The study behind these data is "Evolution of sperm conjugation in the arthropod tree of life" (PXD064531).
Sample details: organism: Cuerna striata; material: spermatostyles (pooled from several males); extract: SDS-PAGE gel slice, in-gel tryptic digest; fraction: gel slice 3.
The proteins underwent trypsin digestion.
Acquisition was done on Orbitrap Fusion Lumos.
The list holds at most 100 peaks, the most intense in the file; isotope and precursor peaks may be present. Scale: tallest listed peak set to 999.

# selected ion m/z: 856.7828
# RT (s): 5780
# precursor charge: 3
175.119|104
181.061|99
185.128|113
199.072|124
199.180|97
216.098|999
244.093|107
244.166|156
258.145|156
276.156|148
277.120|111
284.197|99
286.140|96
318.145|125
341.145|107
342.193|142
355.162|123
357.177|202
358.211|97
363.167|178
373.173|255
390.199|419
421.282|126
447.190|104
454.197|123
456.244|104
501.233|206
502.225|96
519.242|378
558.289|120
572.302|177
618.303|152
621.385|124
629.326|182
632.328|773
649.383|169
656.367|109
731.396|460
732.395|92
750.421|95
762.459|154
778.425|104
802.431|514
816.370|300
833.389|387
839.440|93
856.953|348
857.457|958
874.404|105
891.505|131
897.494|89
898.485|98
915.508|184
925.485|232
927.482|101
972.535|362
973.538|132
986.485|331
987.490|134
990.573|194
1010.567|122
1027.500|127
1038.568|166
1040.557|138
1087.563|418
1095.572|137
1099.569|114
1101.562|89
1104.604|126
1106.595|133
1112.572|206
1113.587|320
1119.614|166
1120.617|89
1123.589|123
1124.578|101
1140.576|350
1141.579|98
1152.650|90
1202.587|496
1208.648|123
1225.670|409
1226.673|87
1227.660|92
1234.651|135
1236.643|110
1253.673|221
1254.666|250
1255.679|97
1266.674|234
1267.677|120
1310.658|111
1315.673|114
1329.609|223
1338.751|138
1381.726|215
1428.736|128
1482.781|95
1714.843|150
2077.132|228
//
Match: TNFEANRPPILIDN(deam)GLAVLENEK
Confidence: firm
Competing matches: n/a
Modified residues: deamidation on N14
Chemical formula: C113H182N30O38
Theoretical neutral mass: 2567.3231 Da
Mass error: +1.3 ppm
Share of listed intensity explained: 52%
Bond coverage: 17 of 22
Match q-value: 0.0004
Measured neutral mass: 2567.327 Da
Residues whose order the peaks leave open: T1-N2, A5-R7, E22-K23
Interpreted peaks: 216.098 is b2, 632.328 is y5, 802.431 is y7, 1202.587 is y11, 731.396 is y6, 390.199 is y3, 1087.563 is y10, 1225.670 is a11, 833.389 is b7, 519.242 is y4, 972.535 is y9, 1140.576 is b10, 816.370 is b7-17, 373.173 is y3-17, 1254.666 is b11+i, 2077.132 is y19, 1253.673 is b11, 501.233 is y4-18, 357.177 is internal LEN, 915.508 is y8, 363.167 is b3, 258.145 is y2-18, 276.156 is y2, 973.538 is y9+i, 1027.500 is b9, 421.282 is internal PPIL, 199.072 is b2-17, 1315.673 is y12, 185.128 is internal LA, 277.120 is internal FE, 1236.643 is b11-17, 244.093 is internal EN, 456.244 is internal VLEN, 284.197 is internal LAV, 898.485 is y8-17, 1141.579 is b10+i, 1255.679 is b11+2i, 286.140 is internal N(deam)GL, 732.395 is y6+i, 1226.673 is a11+i